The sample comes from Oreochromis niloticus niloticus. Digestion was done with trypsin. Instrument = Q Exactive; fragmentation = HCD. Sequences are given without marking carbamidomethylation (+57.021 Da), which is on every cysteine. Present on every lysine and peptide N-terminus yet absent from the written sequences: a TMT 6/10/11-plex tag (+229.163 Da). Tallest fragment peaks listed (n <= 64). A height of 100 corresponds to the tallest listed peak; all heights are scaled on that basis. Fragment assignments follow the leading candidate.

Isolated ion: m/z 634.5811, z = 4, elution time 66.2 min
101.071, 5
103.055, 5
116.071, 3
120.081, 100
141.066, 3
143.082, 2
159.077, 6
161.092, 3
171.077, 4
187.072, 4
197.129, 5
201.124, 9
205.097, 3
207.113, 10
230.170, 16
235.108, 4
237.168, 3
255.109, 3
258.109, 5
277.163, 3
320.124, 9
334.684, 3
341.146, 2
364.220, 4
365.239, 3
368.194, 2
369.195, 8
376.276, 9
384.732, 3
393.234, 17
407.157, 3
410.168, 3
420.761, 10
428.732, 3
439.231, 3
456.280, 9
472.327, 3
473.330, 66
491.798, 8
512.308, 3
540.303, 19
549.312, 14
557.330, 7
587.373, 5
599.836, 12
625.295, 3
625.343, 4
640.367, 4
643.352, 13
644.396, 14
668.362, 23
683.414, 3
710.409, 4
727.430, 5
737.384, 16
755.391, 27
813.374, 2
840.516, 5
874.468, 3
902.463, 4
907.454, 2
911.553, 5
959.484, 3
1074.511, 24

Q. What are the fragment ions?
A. 376.276 y1, 473.330 y2, 237.168 y2++, 587.373 y3, 644.396 y4, 393.234 b1, 540.303 b2, 668.362 b3, 755.391 b4, 902.463 b5, 959.484 b6, 1074.511 b7, 727.430 y5-CH4SO, 840.516 y6-CH4SO, 911.553 y7-CH4SO, 737.384 b4-H2O, 365.239 a1, 512.308 a2, 640.367 a3, 874.468 a5, 143.082 int. AA, 201.124 int. LS, 205.097 int. FG, 207.113 int. SF-CO, 235.108 int. SF, 320.124 int. FGD, 407.157 int. SFGD, 101.071 imm Q, 120.081 imm F, 230.170 tag ion

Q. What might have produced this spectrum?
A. {"YFQSFGDLSTNAAIM[+15.9949]GNPK": "very strong, 99%"}

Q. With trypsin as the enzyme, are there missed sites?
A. Missed sites: 0.

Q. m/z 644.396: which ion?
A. The ion y4 accounts for m/z 644.396: the last 4 residues (GNPK), charge 1+.

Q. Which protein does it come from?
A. Hemoglobin subunit epsilon 1 (HBE1, A0A669DNM1), residues 42 to 60.